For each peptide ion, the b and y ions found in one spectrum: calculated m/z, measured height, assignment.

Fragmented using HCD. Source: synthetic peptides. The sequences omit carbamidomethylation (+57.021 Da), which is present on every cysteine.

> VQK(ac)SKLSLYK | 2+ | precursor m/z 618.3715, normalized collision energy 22
147.113 370 <y_1>
228.134 509 <b_2>
310.176 130 <y_2>
398.240 390 <b_3>
485.272 70 <b_4>
504.808 470 <y_8++>
510.292 120 <y_4>
545.319 120 <b_9++>
568.837 819 <y_9++>
623.376 130 <y_5>
838.503 410 <y_7>
926.567 340 <b_8>
1008.609 999 <y_8>
1089.630 380 <b_9>

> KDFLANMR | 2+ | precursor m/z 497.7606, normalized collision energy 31
175.119 110 <y_1>
244.129 150 <b_2>
306.159 30 <y_2>
391.198 60 <b_3>
420.202 90 <y_3>
491.239 480 <y_4>
504.282 40 <b_4>
575.319 10 <b_5>
604.324 340 <y_5>
751.392 739 <y_6>
866.419 999 <y_7>

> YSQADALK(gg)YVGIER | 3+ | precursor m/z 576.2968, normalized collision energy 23
175.119 40 <y_1>
251.103 210 <b_2>
287.171 60 <y_5++>
304.162 70 <y_2>
368.703 60 <y_6++>
379.161 50 <b_3>
417.246 80 <y_3>
450.198 60 <b_4>
474.267 999 <y_4>
489.772 280 <y_7++>
496.246 90 <b_8++>
546.314 90 <y_8++>
565.225 60 <b_5>
573.336 360 <y_5>
577.777 90 <b_9++>
581.833 70 <y_9++>
627.312 70 <b_10++>
636.262 70 <b_6>
639.346 90 <y_10++>
674.865 200 <y_11++>
736.399 330 <y_6>
738.894 200 <y_12++>
749.346 110 <b_7>
782.410 240 <y_13++>
978.537 30 <y_7>
991.484 50 <b_8>
1154.548 40 <b_9>

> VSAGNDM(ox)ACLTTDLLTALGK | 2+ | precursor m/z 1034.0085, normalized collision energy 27
147.113 60 <y_1>
187.108 60 <b_2>
204.134 619 <y_2>
317.218 579 <y_3>
388.255 529 <y_4>
429.209 100 <b_5>
489.303 759 <y_5>
544.236 140 <b_6>
602.387 240 <y_6>
691.272 100 <b_7>
715.471 210 <y_7>
762.309 160 <b_8>
830.498 260 <y_8>
905.440 370 <y_17++>
922.339 90 <b_9>
931.546 509 <y_9>
940.958 889 <y_18++>
984.474 290 <y_19++>
1032.594 999 <y_10>
1035.423 150 <b_10>
1136.471 100 <b_11>
1145.678 649 <y_11>
1305.708 999 <y_12>
1376.745 749 <y_13>
1523.781 300 <y_14>
1578.714 80 <b_15>
1638.808 230 <y_15>

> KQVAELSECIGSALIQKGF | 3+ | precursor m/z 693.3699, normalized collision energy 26
166.086 999 <y_1>
223.108 125 <y_2>
240.134 62 <y_4++>
257.161 78 <b_2>
351.203 343 <y_3>
353.218 62 <y_6++>
356.229 62 <b_3>
388.737 31 <y_7++>
427.266 62 <b_4>
432.253 31 <y_8++>
443.237 31 <b_8++>
479.261 359 <y_4>
517.306 62 <y_10++>
523.253 203 <b_9++>
556.309 109 <b_5>
579.795 125 <b_10++>
592.345 453 <y_5>
608.306 94 <b_11++>
651.822 125 <b_12++>
669.393 156 <b_6>
687.340 297 <b_13++>
705.429 375 <y_6>
743.882 125 <b_14++>
756.425 94 <b_7>
776.466 109 <y_7>
800.424 47 <b_15++>
863.499 125 <y_8>
864.453 109 <b_16++>
885.468 203 <b_8>
920.520 500 <y_9>
928.501 31 <b_17++>
957.012 203 <b_18++>
975.504 47 <y_18++>
1033.604 62 <y_10>
1045.498 281 <b_9>

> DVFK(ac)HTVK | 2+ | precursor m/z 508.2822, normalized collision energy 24
147.113 200 <y_1>
215.103 300 <b_2>
246.181 80 <y_2>
347.229 90 <y_3>
362.171 20 <b_3>
401.235 999 <y_6++>
450.769 270 <y_7++>
484.288 220 <y_4>
532.277 30 <b_4>
654.393 310 <y_5>
669.336 40 <b_5>
770.383 60 <b_6>
801.462 859 <y_6>
869.452 110 <b_7>

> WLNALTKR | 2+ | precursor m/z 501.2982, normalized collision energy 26
175.119 59 <y_1>
300.171 235 <b_2>
351.716 88 <y_6++>
404.262 88 <y_3>
408.259 118 <y_7++>
414.214 59 <b_3>
485.251 29 <b_4>
517.346 118 <y_4>
588.383 176 <y_5>
702.426 999 <y_6>
815.510 176 <y_7>

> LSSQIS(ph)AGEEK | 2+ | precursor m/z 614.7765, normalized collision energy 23
147.113 90 <y_1>
201.123 609 <b_2>
276.155 160 <y_2>
405.198 30 <y_3>
416.214 330 <b_4>
462.219 260 <y_4>
471.202 70 <y_8++>
514.718 639 <y_9++>
529.298 280 <b_5>
533.257 170 <y_5>
558.234 240 <y_10++>
700.255 999 <y_6>
813.339 440 <y_7>
941.398 80 <y_8>
953.398 40 <b_9>
1028.430 829 <y_9>
1082.440 40 <b_10>
1115.462 410 <y_10>

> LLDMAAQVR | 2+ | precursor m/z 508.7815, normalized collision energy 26
175.119 20 <y_1>
227.175 220 <b_2>
274.187 20 <y_2>
342.202 190 <b_3>
402.246 40 <y_3>
452.239 20 <y_8++>
473.283 160 <y_4>
544.320 250 <y_5>
675.361 200 <y_6>
790.388 999 <y_7>
903.472 100 <y_8>

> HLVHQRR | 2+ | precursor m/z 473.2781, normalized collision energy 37
175.119 999 <y_1>
251.150 440 <b_2>
348.207 130 <y_5++>
350.219 60 <b_3>
404.749 110 <y_6++>
596.338 40 <y_4>
695.406 60 <y_5>
771.437 40 <b_6>

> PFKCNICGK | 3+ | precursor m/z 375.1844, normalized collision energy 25
147.113 70 <y_1>
182.586 10 <y_3++>
204.134 170 <y_2>
239.128 30 <y_4++>
245.128 50 <b_2>
267.131 30 <b_4++>
324.152 40 <b_5++>
364.165 689 <y_3>
373.223 30 <b_3>
376.165 20 <y_6++>
380.694 30 <b_6++>
440.212 390 <y_7++>
460.710 20 <b_7++>
477.249 180 <y_4>
489.220 20 <b_8++>
513.747 999 <y_8++>
533.254 90 <b_4>
591.292 100 <y_5>
647.297 50 <b_5>
751.323 370 <y_6>
760.381 20 <b_6>
879.418 20 <y_7>